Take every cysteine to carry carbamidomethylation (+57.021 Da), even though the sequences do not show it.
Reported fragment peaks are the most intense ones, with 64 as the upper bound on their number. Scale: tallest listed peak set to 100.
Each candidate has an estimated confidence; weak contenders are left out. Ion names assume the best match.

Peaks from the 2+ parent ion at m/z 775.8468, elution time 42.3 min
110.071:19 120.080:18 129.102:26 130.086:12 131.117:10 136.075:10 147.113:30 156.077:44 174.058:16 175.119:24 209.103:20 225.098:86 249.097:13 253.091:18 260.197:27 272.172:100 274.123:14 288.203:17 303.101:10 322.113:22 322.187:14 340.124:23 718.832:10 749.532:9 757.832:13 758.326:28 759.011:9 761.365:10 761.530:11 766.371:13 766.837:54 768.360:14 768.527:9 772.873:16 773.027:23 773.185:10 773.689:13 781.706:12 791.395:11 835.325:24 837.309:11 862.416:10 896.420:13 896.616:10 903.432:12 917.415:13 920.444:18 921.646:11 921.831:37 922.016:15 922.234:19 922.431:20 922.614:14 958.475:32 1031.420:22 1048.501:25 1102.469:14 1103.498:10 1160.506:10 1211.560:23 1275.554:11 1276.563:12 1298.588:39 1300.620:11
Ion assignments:
immonium H	110.071
y1-H2O	129.102
y1-NH3	130.086
immonium Y	136.075
y1	147.113
a2	225.098
b2	253.091
y2	260.197
int(AAM)	274.123
b3-H2O	322.113
b3	340.124
parent-H2O(2+)	766.837
y7	791.395
y8	920.444
b9	1031.420
y9	1048.501
y10	1211.560
y11	1298.588
Candidate: DHSYQEEAAMELK - 0.99
Chemical formula: C65H99N17O25S | Theoretical neutral mass: 1549.6719 Da | Mass error: +4.6 ppm | Intensity explained: 38% | Protein match: Myelin-oligodendrocyte glycoprotein (Mog, Q61885) | Neutral mass: 1549.679 Da | Stretches of unproven order: D1-H2, E7-A9, M10-E11

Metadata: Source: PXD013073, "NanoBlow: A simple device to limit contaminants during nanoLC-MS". Sample origin: Mus musculus. Sample details: material: brain tryptic digest; dose: 100 ng peptide injected. The proteins had been digested by trypsin. The peptide ions were fragmented by HCD; the mass spectrometer was Q Exactive.